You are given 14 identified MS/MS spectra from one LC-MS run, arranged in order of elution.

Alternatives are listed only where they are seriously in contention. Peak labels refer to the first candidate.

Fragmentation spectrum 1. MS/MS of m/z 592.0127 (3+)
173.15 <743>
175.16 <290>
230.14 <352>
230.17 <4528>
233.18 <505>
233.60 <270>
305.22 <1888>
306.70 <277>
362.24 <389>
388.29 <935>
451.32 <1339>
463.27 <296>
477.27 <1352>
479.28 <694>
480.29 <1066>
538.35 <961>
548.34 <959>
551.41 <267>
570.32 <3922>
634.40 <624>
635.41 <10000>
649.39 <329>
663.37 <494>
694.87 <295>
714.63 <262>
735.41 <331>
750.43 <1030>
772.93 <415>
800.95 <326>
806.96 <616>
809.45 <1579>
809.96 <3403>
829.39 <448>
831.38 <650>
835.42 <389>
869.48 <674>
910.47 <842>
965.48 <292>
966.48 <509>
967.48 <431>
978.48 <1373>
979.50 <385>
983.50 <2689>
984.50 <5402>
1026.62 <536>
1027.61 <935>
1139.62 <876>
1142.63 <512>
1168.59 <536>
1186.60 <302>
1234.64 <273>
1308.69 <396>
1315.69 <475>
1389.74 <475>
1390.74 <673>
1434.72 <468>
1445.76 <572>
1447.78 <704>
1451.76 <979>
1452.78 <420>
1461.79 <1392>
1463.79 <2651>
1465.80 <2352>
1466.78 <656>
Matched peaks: y1 at 451.32, y2 at 538.35, y3 at 635.41, y4 at 750.43, y6^2+ at 649.39, b1 at 362.24, b2 at 477.27, b5 at 1139.62, b5^2+ at 570.32, tag ion at 305.22
Peptide: (tmtpro)-GDDK(tmtpro)DPSK(tmtpro)
Conf.: 99%
Theoretical neutral mass: 1773.0090 Da
Source protein: Cytochrome b5 type B (Cyb5b, Q9CQX2)
Residues: 104-111
Measured neutral mass: 1773.016 Da

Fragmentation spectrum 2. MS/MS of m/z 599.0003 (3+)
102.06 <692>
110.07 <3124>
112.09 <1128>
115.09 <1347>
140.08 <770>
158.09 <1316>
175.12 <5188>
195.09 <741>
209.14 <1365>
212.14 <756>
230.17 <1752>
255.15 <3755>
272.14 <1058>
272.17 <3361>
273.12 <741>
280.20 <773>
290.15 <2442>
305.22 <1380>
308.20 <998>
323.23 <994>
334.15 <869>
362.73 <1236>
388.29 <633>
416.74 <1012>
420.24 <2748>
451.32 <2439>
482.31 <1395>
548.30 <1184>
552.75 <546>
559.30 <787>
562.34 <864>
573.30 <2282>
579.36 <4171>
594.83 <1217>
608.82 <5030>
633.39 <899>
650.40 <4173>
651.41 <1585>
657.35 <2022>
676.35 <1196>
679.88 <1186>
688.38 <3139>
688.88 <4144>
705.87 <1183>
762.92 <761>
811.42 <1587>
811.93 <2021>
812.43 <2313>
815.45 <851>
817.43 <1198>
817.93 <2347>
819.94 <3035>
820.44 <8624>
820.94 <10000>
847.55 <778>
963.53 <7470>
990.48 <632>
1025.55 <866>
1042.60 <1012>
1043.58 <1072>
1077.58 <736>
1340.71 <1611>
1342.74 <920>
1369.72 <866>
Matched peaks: y1 at 175.12, y2 at 272.17, y4 at 482.31, y5 at 579.36, y6 at 650.40, y9 at 963.53, y12^2+ at 688.38, b1 at 420.24, b2 at 548.30, b3 at 676.35, b4^2+ at 416.74, b7^2+ at 573.30, b8^2+ at 608.82, b9^2+ at 657.35, b10^2+ at 705.87, y1-17 at 158.09, y2-17 at 255.15, y5-17 at 562.34, b4-17 at 815.45, internal PPI at 308.20, Imm-E at 102.06, Imm-R-17 at 112.09, tag ion at 305.22, y12^2+ isotope at 688.88
Peptide: (tmtpro)-DQQRPSEAPPIPR
Conf.: 99%
Theoretical neutral mass: 1793.9709 Da
Source protein: Ras and Rab interactor 1 (Rin1, Q921Q7)
Residues: 181-193
Measured neutral mass: 1793.979 Da

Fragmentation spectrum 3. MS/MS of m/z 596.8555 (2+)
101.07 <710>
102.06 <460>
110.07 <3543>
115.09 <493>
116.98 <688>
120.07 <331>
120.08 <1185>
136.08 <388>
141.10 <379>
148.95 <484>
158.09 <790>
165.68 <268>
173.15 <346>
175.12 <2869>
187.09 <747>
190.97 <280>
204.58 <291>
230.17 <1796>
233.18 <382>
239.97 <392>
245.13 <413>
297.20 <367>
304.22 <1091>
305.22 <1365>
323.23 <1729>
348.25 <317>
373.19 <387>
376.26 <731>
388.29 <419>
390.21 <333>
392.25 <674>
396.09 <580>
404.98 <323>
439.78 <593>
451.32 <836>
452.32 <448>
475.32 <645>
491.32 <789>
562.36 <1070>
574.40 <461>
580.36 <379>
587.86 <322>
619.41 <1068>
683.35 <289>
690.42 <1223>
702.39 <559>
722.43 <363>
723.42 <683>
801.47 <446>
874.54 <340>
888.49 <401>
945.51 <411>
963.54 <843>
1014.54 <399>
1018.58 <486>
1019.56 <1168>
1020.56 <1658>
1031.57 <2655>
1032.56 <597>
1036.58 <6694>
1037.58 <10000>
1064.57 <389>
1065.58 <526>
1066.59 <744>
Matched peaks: y1 at 175.12, y4 at 390.21, y7 at 702.39, y8 at 801.47, b1 at 392.25, b2 at 491.32, b3 at 562.36, b4 at 690.42, b6 at 874.54, b8 at 1018.58, y1-17 at 158.09, y2-17 at 245.13, y4-17 at 373.19, parent-18^2+ at 587.86, Imm-Q at 101.07, tag ion at 305.22
Peptide: (tmtpro)-SVAQLAGSR
Conf.: 99%
Theoretical neutral mass: 1191.6896 Da
Source protein: Pleckstrin homology domain-containing family O member 1 (Plekho1, Q9JIY0)
Residues: 213-221
Measured neutral mass: 1191.696 Da

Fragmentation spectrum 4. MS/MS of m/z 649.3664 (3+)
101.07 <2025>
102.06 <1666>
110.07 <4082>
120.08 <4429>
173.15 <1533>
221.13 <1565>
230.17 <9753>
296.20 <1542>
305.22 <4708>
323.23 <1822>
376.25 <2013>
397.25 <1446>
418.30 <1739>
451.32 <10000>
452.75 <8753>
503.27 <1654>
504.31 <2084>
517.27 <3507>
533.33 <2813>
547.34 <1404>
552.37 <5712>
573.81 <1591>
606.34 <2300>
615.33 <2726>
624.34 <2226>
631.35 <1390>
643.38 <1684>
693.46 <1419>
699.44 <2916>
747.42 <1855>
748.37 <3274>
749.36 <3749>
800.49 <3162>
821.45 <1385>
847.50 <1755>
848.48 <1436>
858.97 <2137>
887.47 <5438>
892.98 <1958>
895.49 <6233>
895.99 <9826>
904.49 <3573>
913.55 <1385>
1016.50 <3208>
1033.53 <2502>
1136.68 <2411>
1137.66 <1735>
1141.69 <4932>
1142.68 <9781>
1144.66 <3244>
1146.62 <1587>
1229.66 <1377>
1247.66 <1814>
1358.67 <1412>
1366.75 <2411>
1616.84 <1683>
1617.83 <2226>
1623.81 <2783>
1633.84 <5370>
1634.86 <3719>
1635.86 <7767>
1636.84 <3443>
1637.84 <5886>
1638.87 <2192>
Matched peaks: y1 at 451.32, y2 at 552.37, y3 at 699.44, y4 at 800.49, b1 at 376.25, b2 at 504.31, b5 at 904.49, b5^2+ at 452.75, b6 at 1033.53, b6^2+ at 517.27, b7 at 1146.62, b7^2+ at 573.81, b8 at 1247.66, b8^2+ at 624.34, b3-17 at 643.38, b5-17 at 887.47, b6-17 at 1016.50, b8-18 at 1229.66, b8-18^2+ at 615.33, Imm-Q at 101.07, Imm-E at 102.06, Imm-F at 120.08, tag ion at 305.22
Peptide: (tmtpro)-AQREDELTFTK(tmtpro)
Conf.: 99%
Theoretical neutral mass: 1945.0766 Da
Source protein: 1-phosphatidylinositol 4,5-bisphosphate phosphodiesterase gamma-1 (Plcg1, Q62077)
Residues: 804-814
Measured neutral mass: 1945.077 Da

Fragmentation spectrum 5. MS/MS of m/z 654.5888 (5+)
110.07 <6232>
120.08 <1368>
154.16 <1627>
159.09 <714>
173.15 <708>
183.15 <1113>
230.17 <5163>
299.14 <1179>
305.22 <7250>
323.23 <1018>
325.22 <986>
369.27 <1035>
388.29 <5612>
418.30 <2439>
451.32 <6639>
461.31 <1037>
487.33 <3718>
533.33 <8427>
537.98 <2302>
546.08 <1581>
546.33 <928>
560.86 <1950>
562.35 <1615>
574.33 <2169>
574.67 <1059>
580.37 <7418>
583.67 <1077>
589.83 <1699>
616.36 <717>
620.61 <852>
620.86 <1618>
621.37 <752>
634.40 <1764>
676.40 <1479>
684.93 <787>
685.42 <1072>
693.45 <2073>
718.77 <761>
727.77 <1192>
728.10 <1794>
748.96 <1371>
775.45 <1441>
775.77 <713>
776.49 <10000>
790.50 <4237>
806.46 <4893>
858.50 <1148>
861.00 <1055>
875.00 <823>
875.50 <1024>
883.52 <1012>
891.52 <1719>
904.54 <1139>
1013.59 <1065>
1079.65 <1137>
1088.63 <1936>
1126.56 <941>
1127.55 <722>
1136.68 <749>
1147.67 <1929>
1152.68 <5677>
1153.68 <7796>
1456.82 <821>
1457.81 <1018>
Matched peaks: y1 at 451.32, y2 at 580.37, y3 at 693.45, y4 at 790.50, y5 at 904.54, y7 at 1088.63, b1^2+ at 369.27, b3^2+ at 487.33, b3^3+ at 325.22, b4^2+ at 560.86, b5^2+ at 634.40, b6^2+ at 684.93, b7^2+ at 748.96, b8^2+ at 806.46, b8^3+ at 537.98, b9^2+ at 875.00, b9^3+ at 583.67, b10^3+ at 727.77, y2-18 at 562.35, b6-17^2+ at 676.40, internal PSN at 299.14, Imm-H at 110.07, Imm-F at 120.08, tag ion at 305.22, b10^3+ isotope at 728.10, b9^2+ isotope at 875.50
Peptide: (tmtpro)-K(tmtpro)VHFFTQDHK(tmtpro)PSNPLEK(tmtpro)
Conf.: 99%
Theoretical neutral mass: 3267.8874 Da
Source protein: Protein phosphatase 1A (Ppm1a, P49443)
Residues: 156-172
Measured neutral mass: 3267.908 Da

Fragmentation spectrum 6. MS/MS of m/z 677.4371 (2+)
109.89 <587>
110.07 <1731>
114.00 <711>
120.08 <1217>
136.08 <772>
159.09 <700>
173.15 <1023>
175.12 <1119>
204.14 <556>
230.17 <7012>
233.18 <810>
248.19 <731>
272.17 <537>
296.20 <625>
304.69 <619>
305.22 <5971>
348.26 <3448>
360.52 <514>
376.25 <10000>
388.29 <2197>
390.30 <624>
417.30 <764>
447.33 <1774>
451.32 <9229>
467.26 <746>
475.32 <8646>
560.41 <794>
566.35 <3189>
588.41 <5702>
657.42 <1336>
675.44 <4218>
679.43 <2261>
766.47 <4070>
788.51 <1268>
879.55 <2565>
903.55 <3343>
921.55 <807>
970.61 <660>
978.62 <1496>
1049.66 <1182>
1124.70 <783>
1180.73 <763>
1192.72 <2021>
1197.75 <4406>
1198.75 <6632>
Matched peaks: y1 at 451.32, y2 at 566.35, y3 at 679.43, y4 at 766.47, y5 at 879.55, y6 at 978.62, b1 at 376.25, b2 at 475.32, b3 at 588.41, b4 at 675.44, b6 at 903.55, b4-18 at 657.42, a1 at 348.26, a2 at 447.33, a3 at 560.41, tag ion at 305.22
Peptide: (tmtpro)-AVLSLDK(tmtpro)
Conf.: 99%
Theoretical neutral mass: 1352.8524 Da
Source protein: Trafficking protein particle complex subunit 14 (Trappc14, Q3UTZ3)
Residues: 559-565
Measured neutral mass: 1352.860 Da

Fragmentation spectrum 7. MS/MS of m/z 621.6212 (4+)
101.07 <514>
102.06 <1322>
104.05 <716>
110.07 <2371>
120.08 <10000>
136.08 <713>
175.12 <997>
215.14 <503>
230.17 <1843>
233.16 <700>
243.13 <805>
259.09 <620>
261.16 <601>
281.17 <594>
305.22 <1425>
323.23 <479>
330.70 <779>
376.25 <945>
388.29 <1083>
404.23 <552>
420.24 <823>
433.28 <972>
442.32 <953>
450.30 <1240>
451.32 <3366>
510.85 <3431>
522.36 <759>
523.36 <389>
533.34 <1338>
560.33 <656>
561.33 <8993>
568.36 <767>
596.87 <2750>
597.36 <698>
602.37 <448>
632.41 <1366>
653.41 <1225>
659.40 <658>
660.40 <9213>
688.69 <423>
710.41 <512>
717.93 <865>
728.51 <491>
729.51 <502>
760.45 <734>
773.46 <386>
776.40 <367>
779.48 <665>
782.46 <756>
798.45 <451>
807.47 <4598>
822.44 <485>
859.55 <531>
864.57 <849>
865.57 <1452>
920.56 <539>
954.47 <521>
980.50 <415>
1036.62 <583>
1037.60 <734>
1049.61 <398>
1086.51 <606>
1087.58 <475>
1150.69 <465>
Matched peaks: y1 at 451.32, y5 at 920.56, y6 at 1049.61, b2 at 433.28, b3 at 865.57, b7^2+ at 653.41, b8^2+ at 717.93, b9^2+ at 782.46, b9-18^2+ at 773.46, Imm-E at 102.06, tag ion at 305.22
Peptide: (tmtpro)-GAK(tmtpro)LTPEEEEILNK(tmtpro)
Conf.: 90%
Theoretical neutral mass: 2482.4464 Da
Source protein: Small ribosomal subunit protein eS8 (Rps8, P62242)
Residues: 126-139
Measured neutral mass: 2482.456 Da

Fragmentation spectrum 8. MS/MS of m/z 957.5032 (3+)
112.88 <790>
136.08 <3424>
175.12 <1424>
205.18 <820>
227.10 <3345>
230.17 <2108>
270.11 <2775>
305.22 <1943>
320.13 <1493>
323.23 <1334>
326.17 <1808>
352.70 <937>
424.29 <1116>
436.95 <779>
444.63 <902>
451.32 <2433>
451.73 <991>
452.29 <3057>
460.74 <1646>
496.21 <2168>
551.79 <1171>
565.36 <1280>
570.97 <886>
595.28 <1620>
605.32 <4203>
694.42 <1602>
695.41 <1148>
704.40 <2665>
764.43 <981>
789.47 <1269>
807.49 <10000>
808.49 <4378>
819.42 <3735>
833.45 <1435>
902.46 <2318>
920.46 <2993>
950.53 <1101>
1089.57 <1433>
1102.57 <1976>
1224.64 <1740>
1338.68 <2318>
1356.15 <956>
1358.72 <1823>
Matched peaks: y1 at 451.32, y5 at 807.49, b3 at 605.32, b4 at 704.40, b5 at 819.42, b6 at 920.46, b6-18 at 902.46, b8-18 at 1102.57, internal PGD at 270.11, internal PEV at 326.17, internal PGDPE at 496.21, internal PGDPEV at 595.28, Imm-Y at 136.08, tag ion at 305.22
Peptide: (tmtpro)-GQDVDTLSYSVPGDPEVPGTTK(tmtpro)
Conf.: 90%
Theoretical neutral mass: 2869.4842 Da
Source protein: Breast carcinoma-amplified sequence 1 homolog (Bcas1, Q80YN3)
Residues: 251-272
Measured neutral mass: 2869.488 Da

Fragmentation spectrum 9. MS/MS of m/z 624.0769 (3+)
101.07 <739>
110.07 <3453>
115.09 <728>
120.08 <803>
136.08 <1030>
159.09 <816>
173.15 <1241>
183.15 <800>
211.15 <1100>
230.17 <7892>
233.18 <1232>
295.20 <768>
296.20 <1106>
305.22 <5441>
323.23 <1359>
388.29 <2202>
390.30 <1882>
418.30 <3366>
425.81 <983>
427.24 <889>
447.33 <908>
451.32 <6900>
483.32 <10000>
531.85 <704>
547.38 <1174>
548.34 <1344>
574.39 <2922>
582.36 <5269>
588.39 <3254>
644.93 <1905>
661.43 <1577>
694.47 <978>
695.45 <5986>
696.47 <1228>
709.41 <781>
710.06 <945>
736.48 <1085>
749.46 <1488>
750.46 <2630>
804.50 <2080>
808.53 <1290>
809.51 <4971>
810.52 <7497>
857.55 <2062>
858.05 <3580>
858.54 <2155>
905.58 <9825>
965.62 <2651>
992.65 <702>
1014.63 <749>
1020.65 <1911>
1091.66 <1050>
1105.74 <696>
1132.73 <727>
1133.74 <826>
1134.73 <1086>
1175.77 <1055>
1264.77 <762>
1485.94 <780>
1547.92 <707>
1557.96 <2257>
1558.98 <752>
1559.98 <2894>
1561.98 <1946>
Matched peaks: y1 at 451.32, y2 at 582.36, y3 at 695.45, y4 at 808.53, y5 at 905.58, b1 at 418.30, b2^2+ at 425.81, b3^2+ at 483.32, b4^2+ at 531.85, b5 at 1175.77, b5^2+ at 588.39, b6^2+ at 644.93, a1 at 390.30, tag ion at 305.22
Peptide: (tmtpro)-LK(tmtpro)DPLLMK(tmtpro)
Conf.: 99%
Theoretical neutral mass: 1869.1943 Da
Source protein: Kinesin-associated protein 3 (Kifap3, P70188)
Residues: 478-485
Measured neutral mass: 1869.209 Da

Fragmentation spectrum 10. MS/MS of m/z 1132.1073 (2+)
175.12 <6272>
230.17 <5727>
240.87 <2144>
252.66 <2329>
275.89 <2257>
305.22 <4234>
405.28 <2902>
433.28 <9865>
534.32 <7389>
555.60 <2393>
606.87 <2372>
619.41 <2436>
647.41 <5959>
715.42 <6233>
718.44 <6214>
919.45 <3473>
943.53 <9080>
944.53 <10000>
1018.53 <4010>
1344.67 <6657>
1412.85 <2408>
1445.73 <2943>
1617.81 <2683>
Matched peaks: y1 at 175.12, y6 at 715.42, y8 at 943.53, b1 at 433.28, b2 at 534.32, b3 at 647.41, b4 at 718.44, a1 at 405.28, a3 at 619.41, tag ion at 305.22, y8 isotope at 944.53
Peptide: (tmtpro)-QTLATTPMGDVEIGLQER
Conf.: 90%
Theoretical neutral mass: 2262.1850 Da
Source protein: Regulating synaptic membrane exocytosis protein 4 (Rims4, P60191)
Residues: 109-126
Measured neutral mass: 2262.200 Da

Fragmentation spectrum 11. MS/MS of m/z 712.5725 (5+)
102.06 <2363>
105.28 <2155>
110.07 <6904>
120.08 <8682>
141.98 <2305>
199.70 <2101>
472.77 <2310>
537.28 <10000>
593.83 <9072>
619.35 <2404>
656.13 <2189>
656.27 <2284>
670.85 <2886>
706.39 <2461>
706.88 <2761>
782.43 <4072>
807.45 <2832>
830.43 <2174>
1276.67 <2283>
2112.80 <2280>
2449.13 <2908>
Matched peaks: y5 at 619.35, y6 at 782.43, b6 at 807.45, b7^2+ at 472.77, b8^2+ at 537.28, b9^2+ at 593.83, b11^2+ at 670.85, b12^2+ at 706.39, Imm-E at 102.06, Imm-H at 110.07, Imm-F at 120.08
Peptide: (tmtpro)-SGTIGSHELPGAFEAAGFHLNEHLYSMIIR
Conf.: 90%
Theoretical neutral mass: 3557.8050 Da
Source protein: Calpain small subunit 1 (Capns1, O88456)
Residues: 186-215
Measured neutral mass: 3557.826 Da

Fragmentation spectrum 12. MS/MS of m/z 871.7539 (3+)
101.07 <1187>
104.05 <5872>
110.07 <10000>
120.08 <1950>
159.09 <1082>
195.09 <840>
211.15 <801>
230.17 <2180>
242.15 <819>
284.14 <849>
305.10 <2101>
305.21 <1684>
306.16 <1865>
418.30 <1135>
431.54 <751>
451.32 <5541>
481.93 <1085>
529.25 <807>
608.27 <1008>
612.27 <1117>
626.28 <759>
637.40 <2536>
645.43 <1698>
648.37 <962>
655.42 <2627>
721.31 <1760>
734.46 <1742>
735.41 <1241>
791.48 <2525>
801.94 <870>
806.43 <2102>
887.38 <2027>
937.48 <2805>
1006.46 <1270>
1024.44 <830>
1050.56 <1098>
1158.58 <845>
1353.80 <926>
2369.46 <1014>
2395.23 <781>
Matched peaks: y1 at 451.32, y2 at 637.40, y3 at 734.46, y4 at 791.48, b2 at 305.10, b5 at 612.27, b12^2+ at 721.31, internal HG at 195.09, internal PW at 284.14, Imm-Q at 101.07, Imm-M at 104.05, Imm-H at 110.07, Imm-F at 120.08, Imm-W at 159.09, tag ion at 305.21
Peptide: (ac)-MMIHGFQSSHQDFSFGPWK(tmtpro)
Conf.: 90%
Theoretical neutral mass: 2612.2265 Da
Source protein: TIP41-like protein (Tiprl, Q8BH58)
Residues: 1-19
Measured neutral mass: 2612.240 Da

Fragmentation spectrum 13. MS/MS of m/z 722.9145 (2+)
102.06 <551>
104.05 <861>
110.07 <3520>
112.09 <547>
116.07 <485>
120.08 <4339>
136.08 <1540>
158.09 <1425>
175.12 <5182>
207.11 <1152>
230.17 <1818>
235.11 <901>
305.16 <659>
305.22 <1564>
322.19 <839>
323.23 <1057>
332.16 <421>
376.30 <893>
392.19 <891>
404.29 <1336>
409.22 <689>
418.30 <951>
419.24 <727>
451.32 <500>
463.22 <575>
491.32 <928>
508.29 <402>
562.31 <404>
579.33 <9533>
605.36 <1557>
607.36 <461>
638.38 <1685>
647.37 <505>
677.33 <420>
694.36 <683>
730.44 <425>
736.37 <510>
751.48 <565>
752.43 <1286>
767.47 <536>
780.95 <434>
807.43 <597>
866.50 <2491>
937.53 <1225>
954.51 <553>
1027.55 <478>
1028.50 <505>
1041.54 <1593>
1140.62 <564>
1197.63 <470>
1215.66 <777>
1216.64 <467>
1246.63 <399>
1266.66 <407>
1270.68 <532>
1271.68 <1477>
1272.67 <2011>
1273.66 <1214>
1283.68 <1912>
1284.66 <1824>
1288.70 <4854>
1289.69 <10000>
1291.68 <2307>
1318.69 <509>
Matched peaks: y1 at 175.12, y2 at 322.19, y3 at 409.22, y4 at 508.29, y5 at 579.33, y6 at 694.36, y8 at 954.51, y9 at 1041.54, b1 at 404.29, b2 at 491.32, b3 at 638.38, b4 at 751.48, b5 at 866.50, b6 at 937.53, y1-17 at 158.09, y2-17 at 305.16, y3-17 at 392.19, y5-17 at 562.31, y6-17 at 677.33, a1 at 376.30, internal SF-28 at 207.11, internal SF at 235.11, Imm-R-17 at 112.09, Imm-F at 120.08, tag ion at 305.22
Peptide: (tmtpro)-VSFLDAVSFR
Conf.: 99%
Theoretical neutral mass: 1443.8047 Da
Source protein: Tripartite motif-containing protein 46 (Trim46, Q7TNM2)
Residues: 702-711
Measured neutral mass: 1443.814 Da
Probable co-eluting peptide: (tmtpro)-LFTTMELMR (2+), giving y3 at 419.24, b4 at 767.47, b6 at 1027.55, y8 at 1028.50, b8 at 1271.68

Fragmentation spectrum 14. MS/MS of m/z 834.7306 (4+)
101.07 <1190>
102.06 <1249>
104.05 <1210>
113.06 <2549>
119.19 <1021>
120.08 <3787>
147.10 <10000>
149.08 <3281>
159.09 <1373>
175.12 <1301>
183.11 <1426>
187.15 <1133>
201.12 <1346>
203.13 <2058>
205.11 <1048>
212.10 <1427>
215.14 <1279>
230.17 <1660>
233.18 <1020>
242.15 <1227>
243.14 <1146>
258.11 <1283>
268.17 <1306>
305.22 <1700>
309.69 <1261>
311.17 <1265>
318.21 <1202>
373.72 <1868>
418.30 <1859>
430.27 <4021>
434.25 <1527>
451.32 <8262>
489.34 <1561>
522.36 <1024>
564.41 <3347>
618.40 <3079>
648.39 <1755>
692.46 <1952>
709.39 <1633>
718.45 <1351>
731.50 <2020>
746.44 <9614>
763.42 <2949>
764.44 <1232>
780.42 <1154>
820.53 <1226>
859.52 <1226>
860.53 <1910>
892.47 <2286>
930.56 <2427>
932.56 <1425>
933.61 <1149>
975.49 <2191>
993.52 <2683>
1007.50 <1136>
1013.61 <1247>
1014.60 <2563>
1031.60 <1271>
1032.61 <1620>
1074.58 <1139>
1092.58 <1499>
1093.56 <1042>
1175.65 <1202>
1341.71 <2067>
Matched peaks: y1 at 451.32, y2 at 564.41, y3 at 692.46, y4 at 820.53, y5 at 933.61, b1 at 434.25, b3 at 648.39, b4 at 763.42, b5 at 892.47, b6 at 993.52, b7 at 1092.58, b6-18 at 975.49, b7-18 at 1074.58, Imm-Q at 101.07, Imm-E at 102.06, tag ion at 305.22
Peptide: (tmtpro)-ELTDETVTLQEADILNTVILQQLK(tmtpro)
Conf.: 90%
Theoretical neutral mass: 3334.8732 Da
Source protein: UBX domain-containing protein 2B (Ubxn2b, Q0KL01)
Residues: 308-331
Measured neutral mass: 3334.893 Da

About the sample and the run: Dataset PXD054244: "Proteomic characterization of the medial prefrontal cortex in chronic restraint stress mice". Organism(s): Mus musculus. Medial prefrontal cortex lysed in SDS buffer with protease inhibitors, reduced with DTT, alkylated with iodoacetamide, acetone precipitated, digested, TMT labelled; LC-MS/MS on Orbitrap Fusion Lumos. Recorded for this sample: material: medial prefrontal cortex. Proteolysis: trypsin. Instrument of acquisition: Orbitrap Fusion Lumos.